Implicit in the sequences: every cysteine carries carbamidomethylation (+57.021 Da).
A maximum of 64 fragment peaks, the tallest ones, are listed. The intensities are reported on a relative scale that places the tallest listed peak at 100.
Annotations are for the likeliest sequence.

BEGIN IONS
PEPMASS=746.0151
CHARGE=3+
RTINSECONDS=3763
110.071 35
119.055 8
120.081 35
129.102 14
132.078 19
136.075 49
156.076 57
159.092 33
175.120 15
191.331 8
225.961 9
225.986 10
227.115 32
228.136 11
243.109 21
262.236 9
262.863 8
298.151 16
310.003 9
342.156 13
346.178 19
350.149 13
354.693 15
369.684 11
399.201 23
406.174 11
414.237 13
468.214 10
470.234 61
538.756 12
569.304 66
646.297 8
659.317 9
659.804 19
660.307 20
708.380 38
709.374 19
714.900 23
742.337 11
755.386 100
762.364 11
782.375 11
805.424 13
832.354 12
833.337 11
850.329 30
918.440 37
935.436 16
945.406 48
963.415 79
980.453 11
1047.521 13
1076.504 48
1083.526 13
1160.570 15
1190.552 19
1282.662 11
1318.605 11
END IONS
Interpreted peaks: 156.076 y1 +H; 227.115 y2 +A; 298.151 y3 +A; 399.201 y4 +T; 470.234 y5 +A; 569.304 y6 +V; 755.386 y7 +W; 918.440 y8 +Y; 1160.570 y10 +NQ; 342.156 b3 +GFH; 850.329 b8; 963.415 b9 +L; 1076.504 b10 +I; 538.756 b10^2; 1190.552 b11 +N; 1318.605 b12 +Q; 659.804 b12^2; 945.406 b9-H2O; 228.136 internal IN; 243.109 internal NQ; 350.149 internal YW; 406.174 internal NQY; 110.071 immonium H; 120.081 immonium F; 136.075 immonium Y; 159.092 immonium W; 660.307 b12^2 iso1
Matches:
- GFHFCGGSLINQYWVATAAH [0.99]
Mass error: -3.8 ppm
Matched intensity: 69%
Bond coverage: 13 of 19
Cleavage: one end was not made by the enzyme
Order taken from the database: G1-H3, F4-S8

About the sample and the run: The analysed material came from Scophthalmus maximus. Sample conditions: material: liver lipid droplets; time: 48 hours post-injection; treatment: PBS injection (control). Proteolysis: trypsin. Setup: Q Exactive HF, HCD.